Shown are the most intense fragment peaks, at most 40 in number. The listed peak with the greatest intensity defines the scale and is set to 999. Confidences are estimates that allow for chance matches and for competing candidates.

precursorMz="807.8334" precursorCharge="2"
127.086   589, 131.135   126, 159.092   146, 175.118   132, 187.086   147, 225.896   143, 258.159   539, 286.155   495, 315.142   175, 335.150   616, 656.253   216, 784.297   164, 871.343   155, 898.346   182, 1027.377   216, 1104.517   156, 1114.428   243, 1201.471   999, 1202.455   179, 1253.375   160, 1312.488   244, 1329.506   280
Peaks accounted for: y1 +R at 175.118, y2 +C(+57.02) at 335.150, y6 at 784.297, y7 +N at 898.346, y8 +E at 1027.377, y9 +S at 1114.428, y10 +S at 1201.471, y11 +Q at 1329.506, b2 +VW at 286.155, y11-17 at 1312.488, y11-18^2 at 656.253, b8-17 at 871.343, a2 at 258.159, WQ internal at 315.142, imm(W) at 159.092
Leading candidate: VWQSSENGNYDC(+57.02)R [99%]
Modified residues: carbamidomethylation on C12; Formula: C66H95N21O25S; Protein match: Pre-mRNA-processing factor 19 (LOC101263464, A0A3Q7I8V0); Protein positions: 290-302; Precursor neutral mass: 1613.652 Da

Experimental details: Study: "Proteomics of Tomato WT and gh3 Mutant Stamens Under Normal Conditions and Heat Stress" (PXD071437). Sample organism: Solanum lycopersicum. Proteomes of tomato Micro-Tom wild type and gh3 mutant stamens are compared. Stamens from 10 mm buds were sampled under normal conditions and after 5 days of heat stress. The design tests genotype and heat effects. Recorded for this sample: strain: Micro-Tom; material: stamens from 10 mm floral buds. Proteins were digested with trypsin. What were the spectra measured on? Q Exactive.